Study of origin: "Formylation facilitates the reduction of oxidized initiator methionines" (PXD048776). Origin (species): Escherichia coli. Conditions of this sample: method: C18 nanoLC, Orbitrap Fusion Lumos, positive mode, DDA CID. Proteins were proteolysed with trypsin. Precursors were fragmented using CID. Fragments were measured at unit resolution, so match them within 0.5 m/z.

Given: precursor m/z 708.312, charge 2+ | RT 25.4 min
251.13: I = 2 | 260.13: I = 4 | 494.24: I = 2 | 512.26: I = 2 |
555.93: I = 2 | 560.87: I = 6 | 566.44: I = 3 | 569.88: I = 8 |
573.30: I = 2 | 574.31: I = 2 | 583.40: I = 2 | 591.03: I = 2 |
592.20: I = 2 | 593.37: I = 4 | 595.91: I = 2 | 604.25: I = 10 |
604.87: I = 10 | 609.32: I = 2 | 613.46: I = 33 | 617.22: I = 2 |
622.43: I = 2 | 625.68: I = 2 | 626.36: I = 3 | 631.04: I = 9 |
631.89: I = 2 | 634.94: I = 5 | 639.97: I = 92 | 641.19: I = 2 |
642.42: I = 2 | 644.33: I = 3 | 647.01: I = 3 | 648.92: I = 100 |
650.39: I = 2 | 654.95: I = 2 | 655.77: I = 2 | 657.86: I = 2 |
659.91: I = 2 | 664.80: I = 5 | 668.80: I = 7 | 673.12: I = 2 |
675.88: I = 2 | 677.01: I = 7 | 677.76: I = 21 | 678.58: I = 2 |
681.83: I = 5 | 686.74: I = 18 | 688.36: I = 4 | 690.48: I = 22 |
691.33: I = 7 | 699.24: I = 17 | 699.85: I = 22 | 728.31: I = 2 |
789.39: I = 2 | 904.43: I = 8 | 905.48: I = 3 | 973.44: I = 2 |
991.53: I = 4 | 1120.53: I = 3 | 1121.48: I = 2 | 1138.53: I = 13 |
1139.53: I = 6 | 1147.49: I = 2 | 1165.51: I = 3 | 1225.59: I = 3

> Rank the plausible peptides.
LHHANDTDSFSAT (confident, 99%)

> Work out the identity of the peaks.
ion	m/z
b2	251.13
y3-18	260.13
y5-18	494.24
y5	512.26
b5	573.30
y11^2	583.40
b11-18^2	604.25
y6-18	609.32
b11^2	613.46
b12-18^2	639.97
b12^2	648.92
b6	688.36
precursor-18^2	699.24
b7	789.39
b8	904.43
b8 13C	905.48
b9-18	973.44
b9	991.53
b10-18	1120.53
b10	1138.53
b10 13C	1139.53
y11-18	1147.49
y11	1165.51
b11	1225.59

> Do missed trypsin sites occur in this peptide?
Zero.